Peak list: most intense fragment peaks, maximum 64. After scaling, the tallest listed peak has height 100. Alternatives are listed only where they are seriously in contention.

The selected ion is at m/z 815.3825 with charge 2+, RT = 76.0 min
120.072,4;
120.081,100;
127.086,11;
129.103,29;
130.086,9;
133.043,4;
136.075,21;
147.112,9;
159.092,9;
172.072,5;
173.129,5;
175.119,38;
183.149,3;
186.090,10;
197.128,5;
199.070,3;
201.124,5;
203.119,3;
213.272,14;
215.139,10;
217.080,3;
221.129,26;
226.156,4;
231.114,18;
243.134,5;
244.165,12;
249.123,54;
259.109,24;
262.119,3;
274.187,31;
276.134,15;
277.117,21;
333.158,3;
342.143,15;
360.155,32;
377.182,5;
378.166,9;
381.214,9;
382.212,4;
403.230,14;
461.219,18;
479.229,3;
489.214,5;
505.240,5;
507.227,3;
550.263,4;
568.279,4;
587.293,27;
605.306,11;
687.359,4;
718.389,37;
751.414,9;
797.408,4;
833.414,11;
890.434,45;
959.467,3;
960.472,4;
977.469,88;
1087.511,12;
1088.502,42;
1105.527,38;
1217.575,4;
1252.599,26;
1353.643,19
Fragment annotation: 120.081 immonium F, 159.092 immonium W, 175.119 y1, 249.123 a2, 259.109 b2-H2O, 274.187 y2, 276.134 internal FQ, 277.117 b2, 360.155 b3-H2O, 377.182 internal TFQ, 378.166 b3, 403.230 y3, 507.227 b4-H2O, 587.293 y4-H2O, 605.306 y4, 718.389 y5, 833.414 y6, 890.434 y7, 959.467 y8-H2O, 960.472 y8-H2O M+1, 977.469 y8, 1087.511 y9-H2O, 1088.502 y9-NH3, 1105.527 y9, 1252.599 y10, 1353.643 y11
Proposed peptides: {"EFTFQSGDLW(+15.99)EVR": "probable, 90%"}
Modified residues: oxidation on W10
Cleavages seen: 11 of 12
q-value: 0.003
Source protein: Calponin-homology (CH) domain-containing protein (DPMN_010357, A0A9D4S1G5)
Stretches of unproven order: E1-F2

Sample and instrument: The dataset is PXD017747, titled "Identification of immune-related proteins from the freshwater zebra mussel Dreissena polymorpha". The origin of the sample is Dreissena polymorpha. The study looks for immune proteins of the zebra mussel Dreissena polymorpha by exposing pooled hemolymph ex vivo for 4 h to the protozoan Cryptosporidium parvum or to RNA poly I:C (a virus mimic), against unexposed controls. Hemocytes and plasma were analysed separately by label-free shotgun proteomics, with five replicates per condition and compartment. Digestion of the proteins employed trypsin. Spectrometer: Q Exactive HF.